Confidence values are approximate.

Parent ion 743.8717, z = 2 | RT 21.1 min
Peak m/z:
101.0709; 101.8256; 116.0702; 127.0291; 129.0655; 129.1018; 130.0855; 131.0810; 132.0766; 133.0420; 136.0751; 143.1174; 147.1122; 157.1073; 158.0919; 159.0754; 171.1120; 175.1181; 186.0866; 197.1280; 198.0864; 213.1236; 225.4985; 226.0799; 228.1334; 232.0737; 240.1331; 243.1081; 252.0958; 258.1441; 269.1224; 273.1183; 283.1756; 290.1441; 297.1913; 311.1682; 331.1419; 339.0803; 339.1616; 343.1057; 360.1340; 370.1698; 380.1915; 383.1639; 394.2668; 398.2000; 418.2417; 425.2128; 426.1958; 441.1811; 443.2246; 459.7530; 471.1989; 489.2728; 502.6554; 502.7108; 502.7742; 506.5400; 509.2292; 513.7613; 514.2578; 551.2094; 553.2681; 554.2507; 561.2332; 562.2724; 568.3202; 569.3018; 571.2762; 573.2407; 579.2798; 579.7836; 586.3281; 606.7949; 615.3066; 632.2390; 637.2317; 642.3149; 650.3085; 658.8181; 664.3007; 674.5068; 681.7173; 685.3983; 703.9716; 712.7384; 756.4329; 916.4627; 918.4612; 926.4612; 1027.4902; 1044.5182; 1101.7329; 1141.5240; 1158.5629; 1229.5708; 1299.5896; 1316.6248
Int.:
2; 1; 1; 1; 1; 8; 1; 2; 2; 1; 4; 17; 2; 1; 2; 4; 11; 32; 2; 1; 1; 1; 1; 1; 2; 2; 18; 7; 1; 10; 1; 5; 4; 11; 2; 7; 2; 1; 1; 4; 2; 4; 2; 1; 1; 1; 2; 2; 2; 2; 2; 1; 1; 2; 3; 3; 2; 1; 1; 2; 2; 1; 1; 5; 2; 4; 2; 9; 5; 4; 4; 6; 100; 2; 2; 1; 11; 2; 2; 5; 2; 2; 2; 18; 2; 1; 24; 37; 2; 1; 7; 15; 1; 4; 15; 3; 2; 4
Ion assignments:
175.1181 → y1
290.1441 → y2
418.2417 → y3
489.2728 → y4
586.3281 → y5
685.3983 → y6
756.4329 → y7
916.4627 → y8
1044.5182 → y9
1158.5629 → y10
579.7836 → y10++
615.3066 → y11++
1316.6248 → y12
658.8181 → y12++
171.1120 → b2
258.1441 → b3
443.2246 → b5
571.2762 → b6
157.1073 → y1-H2O
158.0919 → y1-NH3
273.1183 → y2-NH3
568.3202 → y5-H2O
569.3018 → y5-NH3
1027.4902 → y9-NH3
513.7613 → y9-H2O++
514.2578 → y9-NH3++
1141.5240 → y10-NH3
606.7949 → y11-NH3++
1299.5896 → y12-NH3
650.3085 → y12-NH3++
240.1331 → b3-H2O
311.1682 → b4-H2O
425.2128 → b5-H2O
426.1958 → b5-NH3
553.2681 → b6-H2O
554.2507 → b6-NH3
143.1174 → a2
131.0810 → int(SA-CO)
159.0754 → int(SA)
186.0866 → int(AN)
197.1280 → int(VP)
232.0737 → int(C(cam)A)
243.1081 → int(NQ)
297.1913 → int(PAK)
331.1419 → int(C(cam)AV)
360.1340 → int(QC(cam)A)
101.0709 → Imm-Q
133.0420 → Imm-C(cam)
Suggested sequence: GLSANQC(cam)AVPAKDR
Confidence in the match: 99%
Runners-up: none in contention
Formula: C60H103N21O21S
Bond coverage: 12 of 13
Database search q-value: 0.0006
Measured neutral mass: 1485.729 Da
Residues whose order the peaks leave open: G1-L2

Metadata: Species listed for the study: Mycobacterium tuberculosis and Homo sapiens. The sample: extract: FASP tryptic digest. Protein digestion was performed with trypsin. Instrument = Q Exactive; fragmentation = HCD.